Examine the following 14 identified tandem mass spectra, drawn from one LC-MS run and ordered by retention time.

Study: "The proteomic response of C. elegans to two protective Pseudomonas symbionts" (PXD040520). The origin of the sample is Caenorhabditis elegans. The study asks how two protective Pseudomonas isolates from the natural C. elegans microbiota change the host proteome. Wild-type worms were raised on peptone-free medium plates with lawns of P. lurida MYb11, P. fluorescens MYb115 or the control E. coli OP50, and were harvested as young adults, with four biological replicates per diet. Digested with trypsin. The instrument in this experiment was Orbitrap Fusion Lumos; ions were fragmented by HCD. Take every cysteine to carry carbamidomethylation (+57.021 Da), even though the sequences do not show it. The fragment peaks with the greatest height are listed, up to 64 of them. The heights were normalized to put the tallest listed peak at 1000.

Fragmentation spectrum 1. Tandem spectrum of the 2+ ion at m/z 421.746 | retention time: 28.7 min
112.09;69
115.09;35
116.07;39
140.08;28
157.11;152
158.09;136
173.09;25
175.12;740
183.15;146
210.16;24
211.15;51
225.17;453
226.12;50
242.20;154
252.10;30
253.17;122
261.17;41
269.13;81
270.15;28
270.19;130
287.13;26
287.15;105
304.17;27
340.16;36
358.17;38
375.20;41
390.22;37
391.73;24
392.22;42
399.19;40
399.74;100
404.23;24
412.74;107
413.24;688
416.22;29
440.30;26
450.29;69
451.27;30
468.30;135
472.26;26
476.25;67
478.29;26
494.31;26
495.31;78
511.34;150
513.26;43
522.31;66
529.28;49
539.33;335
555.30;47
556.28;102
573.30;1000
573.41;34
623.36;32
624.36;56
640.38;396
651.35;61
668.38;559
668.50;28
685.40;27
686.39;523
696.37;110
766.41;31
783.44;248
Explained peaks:
| m/z | ion |
|---|---|
| 175.12 | y1 +R |
| 304.17 | y2 +E |
| 375.20 | y3 +A |
| 476.25 | y4 +T |
| 573.30 | y5 +P |
| 287.15 | y5²⁺ |
| 686.39 | y6 +L |
| 270.19 | b2 +RL |
| 468.30 | b4 +PT |
| 539.33 | b5 +A |
| 668.38 | b6 +E |
| 157.11 | y1-H2O |
| 158.09 | y1-NH3 |
| 287.13 | y2-NH3 |
| 358.17 | y3-NH3 |
| 555.30 | y5-H2O |
| 556.28 | y5-NH3 |
| 253.17 | b2-NH3 |
| 450.29 | b4-H2O |
| 451.27 | b4-NH3 |
| 522.31 | b5-NH3 |
| 261.17 | b5-H2O²⁺ |
| 651.35 | b6-NH3 |
| 242.20 | a2 |
| 440.30 | a4 |
| 511.34 | a5 |
| 640.38 | a6 |
| 412.74 | prec-H2O²⁺ |
| 413.24 | prec-NH3²⁺ |
| 173.09 | internal TA |
| 183.15 | internal LP-CO |
| 211.15 | internal LP |
| 270.15 | internal PTA |
| 399.19 | internal PTAE |
| 112.09 | immonium R-NH3 |
Rank 1: RLPTAER (0.99)

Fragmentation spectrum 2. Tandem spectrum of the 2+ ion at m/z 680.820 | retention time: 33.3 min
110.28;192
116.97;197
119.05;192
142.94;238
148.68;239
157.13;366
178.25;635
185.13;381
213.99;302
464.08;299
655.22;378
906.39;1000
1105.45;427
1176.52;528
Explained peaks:
| m/z | ion |
|---|---|
| 906.39 | y7 |
| 1105.45 | y9 +AQ |
| 1176.52 | y10 +A |
| 185.13 | b2 +LA |
| 157.13 | a2 |
Rank 1: LAAAQTQDEEER (0.90)

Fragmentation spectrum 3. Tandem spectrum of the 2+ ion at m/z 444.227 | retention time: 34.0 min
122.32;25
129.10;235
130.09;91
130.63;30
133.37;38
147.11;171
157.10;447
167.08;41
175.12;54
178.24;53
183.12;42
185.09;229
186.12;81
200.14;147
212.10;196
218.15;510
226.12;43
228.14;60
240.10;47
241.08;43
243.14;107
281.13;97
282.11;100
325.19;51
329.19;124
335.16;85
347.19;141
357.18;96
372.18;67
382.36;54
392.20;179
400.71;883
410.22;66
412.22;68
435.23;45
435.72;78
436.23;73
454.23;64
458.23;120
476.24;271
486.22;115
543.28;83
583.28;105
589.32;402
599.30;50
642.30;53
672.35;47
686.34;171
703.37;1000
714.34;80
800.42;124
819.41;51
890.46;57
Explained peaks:
| m/z | ion |
|---|---|
| 147.11 | y1 +K |
| 218.15 | y2 +A |
| 347.19 | y3 +E |
| 476.24 | y4 +E |
| 589.32 | y5 +L |
| 703.37 | y6 +N |
| 800.42 | y7 +P |
| 400.71 | y7²⁺ |
| 185.09 | b2 +SP |
| 412.22 | b4 +NL |
| 129.10 | y1-H2O |
| 130.09 | y1-NH3 |
| 200.14 | y2-H2O |
| 329.19 | y3-H2O |
| 458.23 | y4-H2O |
| 686.34 | y6-NH3 |
| 392.20 | y7-NH3²⁺ |
| 167.08 | b2-H2O |
| 281.13 | b3-H2O |
| 282.11 | b3-NH3 |
| 157.10 | a2 |
| 435.23 | prec-H2O²⁺ |
| 435.72 | prec-NH3²⁺ |
| 212.10 | internal PN |
| 228.14 | internal NL |
| 243.14 | internal LE |
| 325.19 | internal PNL |
| 357.18 | internal NLE |
| 372.18 | internal LEE |
| 454.23 | internal PNLE |
| 486.22 | internal NLEE |
| 583.28 | internal PNLEE |
Rank 1: SPNLEEAK (0.99)

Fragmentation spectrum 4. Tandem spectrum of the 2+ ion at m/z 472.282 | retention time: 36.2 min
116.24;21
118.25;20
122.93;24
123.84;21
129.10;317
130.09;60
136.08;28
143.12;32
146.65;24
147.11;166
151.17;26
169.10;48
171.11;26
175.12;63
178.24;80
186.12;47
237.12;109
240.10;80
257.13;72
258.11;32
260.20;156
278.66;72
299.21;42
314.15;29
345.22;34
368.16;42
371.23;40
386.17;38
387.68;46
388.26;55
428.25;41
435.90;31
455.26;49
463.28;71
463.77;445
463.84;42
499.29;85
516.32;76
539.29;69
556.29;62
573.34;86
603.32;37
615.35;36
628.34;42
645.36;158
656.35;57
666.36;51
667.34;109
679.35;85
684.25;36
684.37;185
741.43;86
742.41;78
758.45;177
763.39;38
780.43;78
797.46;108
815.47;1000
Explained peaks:
| m/z | ion |
|---|---|
| 147.11 | y1 +K |
| 260.20 | y2 +L |
| 388.26 | y3 +Q |
| 516.32 | y4 +Q |
| 645.36 | y5 +E |
| 758.45 | y6 +L |
| 815.47 | y7 +G |
| 186.12 | b2 +KG |
| 299.21 | b3 +L |
| 428.25 | b4 +E |
| 278.66 | b5²⁺ +Q |
| 684.37 | b6 +Q |
| 797.46 | b7 +L |
| 129.10 | y1-H2O |
| 130.09 | y1-NH3 |
| 371.23 | y3-NH3 |
| 499.29 | y4-NH3 |
| 169.10 | b2-NH3 |
| 539.29 | b5-NH3 |
| 666.36 | b6-H2O |
| 667.34 | b6-NH3 |
| 780.43 | b7-NH3 |
| 463.28 | prec-H2O²⁺ |
| 463.77 | prec-NH3²⁺ |
| 143.12 | internal GL-CO |
| 171.11 | internal GL |
| 240.10 | internal EQ-H2O |
| 257.13 | internal QQ |
| 258.11 | internal EQ |
| 368.16 | internal EQQ-H2O |
| 386.17 | internal EQQ |
Rank 1: KGLEQQLK (0.99)

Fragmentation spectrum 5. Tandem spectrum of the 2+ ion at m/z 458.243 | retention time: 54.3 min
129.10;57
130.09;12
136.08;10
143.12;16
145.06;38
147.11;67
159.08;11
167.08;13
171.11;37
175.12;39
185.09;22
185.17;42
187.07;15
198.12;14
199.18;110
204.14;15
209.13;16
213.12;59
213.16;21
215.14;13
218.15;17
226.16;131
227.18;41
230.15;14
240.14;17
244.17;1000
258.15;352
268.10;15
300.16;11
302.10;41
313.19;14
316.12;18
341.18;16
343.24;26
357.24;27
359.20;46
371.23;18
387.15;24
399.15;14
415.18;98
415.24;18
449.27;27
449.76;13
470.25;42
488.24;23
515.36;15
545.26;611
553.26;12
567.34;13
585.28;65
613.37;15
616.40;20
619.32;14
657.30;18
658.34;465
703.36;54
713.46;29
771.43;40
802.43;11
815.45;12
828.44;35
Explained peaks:
| m/z | ion |
|---|---|
| 147.11 | y1 +K |
| 244.17 | y2 +P |
| 359.20 | y3 +D |
| 488.24 | y4 +E |
| 545.26 | y5 +G |
| 658.34 | y6 +I |
| 771.43 | y7 +L |
| 145.06 | b2 +SG |
| 258.15 | b3 +L |
| 371.23 | b4 +I |
| 129.10 | y1-H2O |
| 130.09 | y1-NH3 |
| 226.16 | y2-H2O |
| 341.18 | y3-H2O |
| 240.14 | b3-H2O |
| 230.15 | a3 |
| 343.24 | a4 |
| 143.12 | internal GL-CO |
| 159.08 | internal GE-CO |
| 171.11 | internal GL |
| 187.07 | internal GE |
| 199.18 | internal LI-CO |
| 227.18 | internal LI |
| 300.16 | internal IGE |
| 302.10 | internal GED |
| 399.15 | internal GEDP |
| 415.18 | internal IGED |
Rank 1: SGLIGEDPK (0.99)

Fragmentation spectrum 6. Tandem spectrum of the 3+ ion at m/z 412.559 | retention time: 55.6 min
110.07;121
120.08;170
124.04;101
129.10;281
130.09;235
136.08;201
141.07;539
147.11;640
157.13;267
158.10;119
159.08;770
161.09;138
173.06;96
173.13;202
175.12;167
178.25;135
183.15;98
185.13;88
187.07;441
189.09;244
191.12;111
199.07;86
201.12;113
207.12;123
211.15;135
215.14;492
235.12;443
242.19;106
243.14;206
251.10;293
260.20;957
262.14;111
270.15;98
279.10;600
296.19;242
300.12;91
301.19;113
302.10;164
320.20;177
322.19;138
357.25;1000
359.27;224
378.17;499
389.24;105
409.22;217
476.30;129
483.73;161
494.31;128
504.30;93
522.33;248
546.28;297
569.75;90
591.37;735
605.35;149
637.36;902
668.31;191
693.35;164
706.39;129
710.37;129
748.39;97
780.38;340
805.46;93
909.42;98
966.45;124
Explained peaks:
| m/z | ion |
|---|---|
| 147.11 | y1 +K |
| 260.20 | y2 +L |
| 357.25 | y3 +P |
| 494.31 | y4 +H |
| 591.37 | y5 +P |
| 296.19 | y5²⁺ |
| 706.39 | y6 +D |
| 805.46 | y7 +V |
| 243.14 | b2 +IE |
| 129.10 | y1-H2O |
| 130.09 | y1-NH3 |
| 242.19 | y2-H2O |
| 476.30 | y4-H2O |
| 215.14 | a2 |
| 110.07 | immonium H |
Rank 1: IESTVDPHPLK (0.99)

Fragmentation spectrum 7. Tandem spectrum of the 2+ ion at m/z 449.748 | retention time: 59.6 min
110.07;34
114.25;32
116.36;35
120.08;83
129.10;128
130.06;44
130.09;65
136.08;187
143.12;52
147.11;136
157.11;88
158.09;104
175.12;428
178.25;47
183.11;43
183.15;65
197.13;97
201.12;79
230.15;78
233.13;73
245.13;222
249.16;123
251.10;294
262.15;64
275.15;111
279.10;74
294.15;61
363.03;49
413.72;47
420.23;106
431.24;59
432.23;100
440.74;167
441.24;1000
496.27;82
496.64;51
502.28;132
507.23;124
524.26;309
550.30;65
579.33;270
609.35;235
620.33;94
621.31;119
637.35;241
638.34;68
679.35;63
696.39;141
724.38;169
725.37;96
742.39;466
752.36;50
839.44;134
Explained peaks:
| m/z | ion |
|---|---|
| 175.12 | y1 +R |
| 262.15 | y2 +S |
| 579.33 | y5 +GFI |
| 742.39 | y6 +Y |
| 524.26 | b4 |
| 637.35 | b5 +I |
| 724.38 | b6 +S |
| 157.11 | y1-H2O |
| 158.09 | y1-NH3 |
| 245.13 | y2-NH3 |
| 507.23 | b4-NH3 |
| 609.35 | a5 |
| 696.39 | a6 |
| 440.74 | prec-H2O²⁺ |
| 441.24 | prec-NH3²⁺ |
| 183.11 | internal IS-H2O |
| 201.12 | internal IS |
| 120.08 | immonium F |
| 136.08 | immonium Y |
Rank 1: RYGFISR (0.95)

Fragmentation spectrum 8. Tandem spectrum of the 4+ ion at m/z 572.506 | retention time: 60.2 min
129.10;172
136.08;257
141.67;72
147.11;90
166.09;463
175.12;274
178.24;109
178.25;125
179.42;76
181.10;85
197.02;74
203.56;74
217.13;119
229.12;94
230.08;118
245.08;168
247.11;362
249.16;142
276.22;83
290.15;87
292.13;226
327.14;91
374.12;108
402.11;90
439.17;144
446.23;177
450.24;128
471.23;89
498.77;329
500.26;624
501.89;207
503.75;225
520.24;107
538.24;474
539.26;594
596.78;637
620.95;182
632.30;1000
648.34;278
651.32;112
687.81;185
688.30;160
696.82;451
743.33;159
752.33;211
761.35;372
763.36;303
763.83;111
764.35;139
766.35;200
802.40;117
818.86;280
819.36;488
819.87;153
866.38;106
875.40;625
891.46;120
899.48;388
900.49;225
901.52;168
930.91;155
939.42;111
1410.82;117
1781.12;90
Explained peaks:
| m/z | ion |
|---|---|
| 175.12 | y1 +R |
| 290.15 | y2 +D |
| 648.34 | y5 +TEK |
| 763.36 | y6 +D |
| 891.46 | y7 +K |
| 446.23 | y7²⁺ |
| 503.75 | y8²⁺ +D |
| 539.26 | y9²⁺ +A |
| 596.78 | y10²⁺ +D |
| 632.30 | y11²⁺ +A |
| 696.82 | y12²⁺ +E |
| 761.35 | y13²⁺ +E |
| 818.86 | y14²⁺ +D |
| 875.40 | y15²⁺ +L |
| 939.42 | y16²⁺ +Q |
| 247.11 | b2 +VM(ox) |
| 538.24 | b4 +YQ |
| 651.32 | b5 +L |
| 766.35 | b6 +D |
| 687.81 | y12-H2O²⁺ |
| 688.30 | y12-NH3²⁺ |
| 752.33 | y13-H2O²⁺ |
| 930.91 | y16-NH3²⁺ |
| 229.12 | internal LD |
| 245.08 | internal DE |
| 292.13 | internal YQ |
| 374.12 | internal DEE |
| 439.17 | internal M(ox)YQ |
| 520.24 | internal YQLD |
| 136.08 | immonium Y |
| 819.36 | y14²⁺ iso1 |
Rank 1: VM(ox)YQLDEEADADKDTEKDR (0.99)

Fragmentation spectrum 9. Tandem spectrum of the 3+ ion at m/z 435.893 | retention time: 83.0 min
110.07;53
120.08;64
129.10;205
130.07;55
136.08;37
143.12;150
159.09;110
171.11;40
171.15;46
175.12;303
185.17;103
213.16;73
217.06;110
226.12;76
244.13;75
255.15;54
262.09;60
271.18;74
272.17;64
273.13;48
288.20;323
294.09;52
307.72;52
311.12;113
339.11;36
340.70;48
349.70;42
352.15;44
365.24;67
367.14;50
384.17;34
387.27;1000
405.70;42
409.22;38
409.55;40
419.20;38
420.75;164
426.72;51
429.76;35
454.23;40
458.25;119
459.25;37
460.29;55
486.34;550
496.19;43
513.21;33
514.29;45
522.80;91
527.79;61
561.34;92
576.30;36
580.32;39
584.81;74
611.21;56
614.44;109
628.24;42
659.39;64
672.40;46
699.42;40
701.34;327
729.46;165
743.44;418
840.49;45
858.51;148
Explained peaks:
| m/z | ion |
|---|---|
| 175.12 | y1 +R |
| 288.20 | y2 +I |
| 387.27 | y3 +V |
| 486.34 | y4 +V |
| 614.44 | y5 +K |
| 307.72 | y5²⁺ |
| 729.46 | y6 +D |
| 365.24 | y6²⁺ |
| 858.51 | y7 +E |
| 522.80 | y8²⁺ +W |
| 262.09 | b2 +M(ox)N |
| 271.18 | y2-NH3 |
| 840.49 | y7-H2O |
| 420.75 | y7-H2O²⁺ |
| 514.29 | y8-NH3²⁺ |
| 384.17 | b3-CH4SO |
| 513.21 | b4-CH4SO |
| 628.24 | b5-CH4SO |
| 185.17 | internal VI-CO |
| 213.16 | internal VI |
| 244.13 | internal DK |
| 159.09 | immonium W |
Rank 1: M(ox)NWEDKVVIR (0.99)

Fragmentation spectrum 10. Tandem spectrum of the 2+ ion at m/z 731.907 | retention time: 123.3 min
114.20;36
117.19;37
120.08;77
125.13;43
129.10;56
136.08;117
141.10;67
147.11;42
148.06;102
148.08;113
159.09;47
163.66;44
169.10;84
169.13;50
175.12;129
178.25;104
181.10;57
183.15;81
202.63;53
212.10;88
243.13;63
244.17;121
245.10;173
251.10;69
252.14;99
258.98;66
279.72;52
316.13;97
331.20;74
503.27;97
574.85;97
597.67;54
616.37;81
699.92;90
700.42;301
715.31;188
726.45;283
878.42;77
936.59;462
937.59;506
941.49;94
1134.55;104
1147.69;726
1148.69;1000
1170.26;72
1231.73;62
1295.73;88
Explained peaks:
| m/z | ion |
|---|---|
| 175.12 | y1 +R |
| 726.45 | y6 |
| 936.59 | y8 +PL |
| 1147.69 | y10 +PN |
| 169.10 | b2 +AP |
| 316.13 | b3 +M(ox) |
| 252.14 | b3-CH4SO |
| 141.10 | a2 |
| 699.92 | prec-CH4SO²⁺ |
| 937.59 | y8 iso1 |
| 1148.69 | y10 iso1 |
Rank 1: APM(ox)PNPLPLEVLR (0.90)

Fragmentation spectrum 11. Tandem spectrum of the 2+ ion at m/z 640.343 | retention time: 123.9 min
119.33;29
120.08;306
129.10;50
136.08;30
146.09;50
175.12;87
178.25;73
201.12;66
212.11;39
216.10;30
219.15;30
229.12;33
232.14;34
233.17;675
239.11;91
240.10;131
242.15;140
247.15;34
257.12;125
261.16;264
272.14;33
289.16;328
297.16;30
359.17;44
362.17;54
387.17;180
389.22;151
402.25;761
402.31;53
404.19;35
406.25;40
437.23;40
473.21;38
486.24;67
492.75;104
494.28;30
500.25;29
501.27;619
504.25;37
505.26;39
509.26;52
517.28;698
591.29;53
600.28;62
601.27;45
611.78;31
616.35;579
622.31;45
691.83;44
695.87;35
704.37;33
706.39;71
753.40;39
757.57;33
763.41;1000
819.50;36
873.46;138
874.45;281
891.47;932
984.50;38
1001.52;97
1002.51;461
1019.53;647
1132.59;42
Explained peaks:
| m/z | ion |
|---|---|
| 175.12 | y1 +R |
| 232.14 | y2 +G |
| 289.16 | y3 +G |
| 402.25 | y4 +I |
| 616.35 | y6 +VD |
| 891.47 | y8 +QF |
| 1019.53 | y9 +Q |
| 261.16 | b2 +FL |
| 389.22 | b3 +Q |
| 517.28 | b4 +Q |
| 763.41 | b6 +FV |
| 272.14 | y3-NH3 |
| 873.46 | y8-H2O |
| 874.45 | y8-NH3 |
| 437.23 | y8-H2O²⁺ |
| 1001.52 | y9-H2O |
| 1002.51 | y9-NH3 |
| 501.27 | y9-H2O²⁺ |
| 500.25 | b4-NH3 |
| 233.17 | a2 |
| 201.12 | internal DI-CO |
| 219.15 | internal FV-CO |
| 229.12 | internal DI |
| 242.15 | internal LQ |
| 247.15 | internal FV |
| 257.12 | internal QQ |
| 362.17 | internal FVD |
| 404.19 | internal QQF |
| 120.08 | immonium F |
Rank 1: FLQQFVDIGGR (0.99)

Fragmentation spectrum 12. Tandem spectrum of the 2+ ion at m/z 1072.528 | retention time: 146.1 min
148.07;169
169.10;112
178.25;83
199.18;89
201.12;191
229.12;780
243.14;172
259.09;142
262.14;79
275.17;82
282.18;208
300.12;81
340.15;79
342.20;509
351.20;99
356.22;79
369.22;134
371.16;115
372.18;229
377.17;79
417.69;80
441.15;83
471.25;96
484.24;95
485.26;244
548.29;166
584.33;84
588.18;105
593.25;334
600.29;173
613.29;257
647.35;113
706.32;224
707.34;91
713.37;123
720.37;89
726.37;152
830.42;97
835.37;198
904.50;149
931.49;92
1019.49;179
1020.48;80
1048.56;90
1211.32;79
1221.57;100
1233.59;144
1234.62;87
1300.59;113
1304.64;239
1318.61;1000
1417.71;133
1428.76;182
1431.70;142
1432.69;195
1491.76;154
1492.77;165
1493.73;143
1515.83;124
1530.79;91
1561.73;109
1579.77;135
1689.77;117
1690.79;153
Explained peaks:
| m/z | ion |
|---|---|
| 262.14 | y2 +DK |
| 377.17 | y3 +D |
| 593.25 | y5 +SE |
| 706.32 | y6 +I |
| 835.37 | y7 +E |
| 1019.49 | y9 +AL |
| 1221.57 | y11 +SD |
| 1318.61 | y12 +P |
| 1431.70 | y13 +L |
| 1689.77 | y15 +EE |
| 229.12 | b2 +VE |
| 342.20 | b3 +L |
| 584.33 | b5 +IE |
| 713.37 | b6 +E |
| 1300.59 | y12-H2O |
| 707.34 | y13-H2O²⁺ |
| 201.12 | a2 |
| 243.14 | internal EL |
| 259.09 | internal EE |
| 300.12 | internal PSD |
| 371.16 | internal PSDA |
| 372.18 | internal IEE |
| 484.24 | internal PSDAL |
| 485.26 | internal ELIE |
| 613.29 | internal PSDALE |
| 1432.69 | y13 iso1 |
Rank 1: VELIEELPSDALEISEDDK (0.99)
Probably mixed in: VALPALSPTM(ox)ELGTVVSWQK, 2+, precursor 1072.08. Ions: y2 275.17, y4 548.29, y5 647.35, y8 904.50, y13 1491.76

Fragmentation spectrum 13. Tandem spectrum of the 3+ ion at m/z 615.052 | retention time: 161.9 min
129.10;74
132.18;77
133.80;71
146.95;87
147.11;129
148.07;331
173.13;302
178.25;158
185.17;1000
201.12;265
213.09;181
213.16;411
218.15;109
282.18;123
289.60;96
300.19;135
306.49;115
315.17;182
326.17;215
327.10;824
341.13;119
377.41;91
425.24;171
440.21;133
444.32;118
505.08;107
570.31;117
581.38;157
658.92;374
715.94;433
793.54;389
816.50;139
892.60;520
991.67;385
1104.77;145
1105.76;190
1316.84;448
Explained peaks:
| m/z | ion |
|---|---|
| 147.11 | y1 +K |
| 218.15 | y2 +A |
| 444.32 | y4 +LI |
| 581.38 | y5 +H |
| 793.54 | y7 +VL |
| 892.60 | y8 +V |
| 991.67 | y9 +V |
| 1104.77 | y10 +I |
| 1316.84 | y12 +PD |
| 658.92 | y12²⁺ |
| 715.94 | y13²⁺ +N |
| 213.16 | b2 +VL |
| 300.19 | b3 +S |
| 129.10 | y1-H2O |
| 201.12 | y2-NH3 |
| 282.18 | b3-H2O |
| 185.17 | a2 |
| 213.09 | internal PD |
| 315.17 | internal SIN |
| 326.17 | internal PDI |
| 425.24 | internal PDIV |
| 440.21 | internal INPD |
Rank 1: VLSINPDIVVVLHLIAK (0.99)

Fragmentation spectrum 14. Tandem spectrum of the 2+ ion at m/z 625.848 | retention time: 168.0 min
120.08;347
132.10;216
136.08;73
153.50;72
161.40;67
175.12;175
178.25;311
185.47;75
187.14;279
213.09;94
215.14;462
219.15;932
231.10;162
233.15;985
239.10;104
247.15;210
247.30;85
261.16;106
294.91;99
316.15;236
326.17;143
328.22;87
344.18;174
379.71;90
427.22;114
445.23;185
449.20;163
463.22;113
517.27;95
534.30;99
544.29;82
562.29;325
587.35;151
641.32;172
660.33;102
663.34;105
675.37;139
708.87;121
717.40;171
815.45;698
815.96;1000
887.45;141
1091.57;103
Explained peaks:
| m/z | ion |
|---|---|
| 132.10 | y1 +L |
| 233.15 | y2 +T |
| 247.15 | b2 +FV |
| 449.20 | b4 +SD |
| 562.29 | b5 +I |
| 675.37 | b6 +I |
| 215.14 | y2-H2O |
| 328.22 | y3-H2O |
| 887.45 | b8-H2O |
| 219.15 | a2 |
| 534.30 | a5 |
| 213.09 | internal TE-H2O |
| 231.10 | internal TE |
| 326.17 | internal ITE-H2O |
| 344.18 | internal ITE |
| 445.23 | internal TEIT |
| 120.08 | immonium F |
Rank 1: FVSDIITEITL (0.99)